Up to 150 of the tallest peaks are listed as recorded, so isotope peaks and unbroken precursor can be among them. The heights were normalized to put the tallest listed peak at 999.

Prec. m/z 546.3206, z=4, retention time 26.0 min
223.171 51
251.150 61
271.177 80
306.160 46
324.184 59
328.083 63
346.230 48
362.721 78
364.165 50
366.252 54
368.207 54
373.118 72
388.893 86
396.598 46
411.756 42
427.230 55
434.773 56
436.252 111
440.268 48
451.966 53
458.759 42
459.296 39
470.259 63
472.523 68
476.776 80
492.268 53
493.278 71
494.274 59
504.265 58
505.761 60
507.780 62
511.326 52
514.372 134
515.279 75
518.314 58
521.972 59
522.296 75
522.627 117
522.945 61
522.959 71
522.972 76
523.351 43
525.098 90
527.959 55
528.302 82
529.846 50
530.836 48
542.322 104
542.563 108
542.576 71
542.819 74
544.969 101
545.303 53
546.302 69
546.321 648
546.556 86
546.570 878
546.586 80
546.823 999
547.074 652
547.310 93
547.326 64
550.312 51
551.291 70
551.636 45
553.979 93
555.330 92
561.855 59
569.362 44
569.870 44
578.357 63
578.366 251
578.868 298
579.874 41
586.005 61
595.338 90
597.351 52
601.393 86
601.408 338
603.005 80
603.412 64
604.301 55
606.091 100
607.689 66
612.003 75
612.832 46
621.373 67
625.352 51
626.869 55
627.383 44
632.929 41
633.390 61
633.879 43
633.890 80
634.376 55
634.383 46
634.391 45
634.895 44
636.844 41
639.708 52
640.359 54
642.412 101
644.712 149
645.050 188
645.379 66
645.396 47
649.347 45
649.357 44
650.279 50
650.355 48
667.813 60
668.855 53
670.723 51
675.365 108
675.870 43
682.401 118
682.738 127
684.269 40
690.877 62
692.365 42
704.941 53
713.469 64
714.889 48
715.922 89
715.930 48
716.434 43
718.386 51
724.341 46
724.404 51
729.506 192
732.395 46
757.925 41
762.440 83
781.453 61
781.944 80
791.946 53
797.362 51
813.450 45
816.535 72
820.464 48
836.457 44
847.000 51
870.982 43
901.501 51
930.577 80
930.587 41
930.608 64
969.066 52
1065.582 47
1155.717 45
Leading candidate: HLIEKMFQPKNSKSLLLR, probability 0.99
Modifications: none
Theoretical neutral mass: 2181.2456 Da
Matched intensity: 49%
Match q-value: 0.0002
Source protein: Methylmalonyl-CoA mutase, mitochondrial (Mmut, P16332)
Protein positions: 329-346
Fragment annotation:
y4	514.372
y5	601.408
y6	729.506
y7	816.535
y8	930.577
y9^2	529.846
y10	1155.717
y10^2	578.366
y12^2	715.930
y13^2	781.453
y16^3	644.712
y17^3	682.401
b2	251.150
b4	493.278
b5	621.373
b13^3	527.959
y2-NH3	271.177
y10-H2O^2	569.362
y11-H2O^2	633.390
y11-NH3^2	633.890
y15-NH3^2	901.501
b3-H2O	346.230
b8-NH3^2	505.761
b11-NH3^2	675.365
b12-H2O^2	718.386
prec^4	546.321
PKNS internal	427.230
PKNSK internal	555.330
prec^4+i	546.570
prec^4+2i	546.823
prec^4+3i	547.074
y10^2+i	578.868
y11-NH3^2+i	634.391
y11-NH3^2+2i	634.895
y16^3+i	645.050
y16^3+2i	645.379
b11-NH3^2+i	675.870
y17^3+i	682.738
y12^2+i	716.434

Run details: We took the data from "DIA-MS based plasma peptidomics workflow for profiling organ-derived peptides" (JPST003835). The sample was taken from Mus musculus. Sample details: material: liver; extract: endogenous peptide extract. Protease treatment was omitted before the peptides were measured. The instrument used was timsTOF HT.